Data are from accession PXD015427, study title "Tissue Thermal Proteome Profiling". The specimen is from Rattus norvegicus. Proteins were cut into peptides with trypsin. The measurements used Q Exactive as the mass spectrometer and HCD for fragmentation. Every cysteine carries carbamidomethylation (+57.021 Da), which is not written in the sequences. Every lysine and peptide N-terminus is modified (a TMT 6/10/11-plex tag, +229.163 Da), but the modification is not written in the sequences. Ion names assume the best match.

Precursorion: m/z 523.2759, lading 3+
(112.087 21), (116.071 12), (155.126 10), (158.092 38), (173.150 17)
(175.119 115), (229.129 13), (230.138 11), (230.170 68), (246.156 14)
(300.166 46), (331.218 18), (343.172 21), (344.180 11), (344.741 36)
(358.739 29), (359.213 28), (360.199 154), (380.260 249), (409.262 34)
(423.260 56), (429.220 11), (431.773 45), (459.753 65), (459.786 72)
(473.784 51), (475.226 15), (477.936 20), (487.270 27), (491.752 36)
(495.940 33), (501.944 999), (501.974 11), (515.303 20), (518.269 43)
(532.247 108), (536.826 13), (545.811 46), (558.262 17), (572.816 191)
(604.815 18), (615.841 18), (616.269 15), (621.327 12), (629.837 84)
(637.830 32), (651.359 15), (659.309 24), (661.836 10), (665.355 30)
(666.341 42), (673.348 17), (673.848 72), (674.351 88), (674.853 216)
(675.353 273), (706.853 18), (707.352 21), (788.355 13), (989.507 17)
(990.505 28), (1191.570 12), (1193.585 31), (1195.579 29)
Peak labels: 175.119 [y1+] | 246.156 [y2+] | 360.199 [y3+] | 475.226 [y4+] | 359.213 [b1+] | 358.739 [b2++] | 423.260 [b3++] | 473.784 [b4++] | 604.815 [b6++] | 661.836 [b7++] | 158.092 [y1-NH3+] | 229.129 [y2-NH3+] | 343.172 [y3-NH3+] | 558.262 [y5-CH4SO+] | 659.309 [y6-CH4SO+] | 788.355 [y7-CH4SO+] | 331.218 [a1+] | 501.944 [prec-CH4SO+++] | 112.087 [R-NH3 immonium] | 230.170 [cleaved tag]
First choice: EKETM[+15.9949]DNAR
Conf.: strong, 90%
Modified residues: oxidation on M5 | Molecular formula: C58[13C]8H112N16[15N]2O23S | Calculated monoisotopic mass: 1566.8078 Da | Bonds covered: 8 of 8 | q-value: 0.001 | Source protein: Macrophage mannose receptor 1 (Mrc1, D3ZD31) | Residues: 824-832 | Taxon: Rattus norvegicus | Stretches of unproven order: none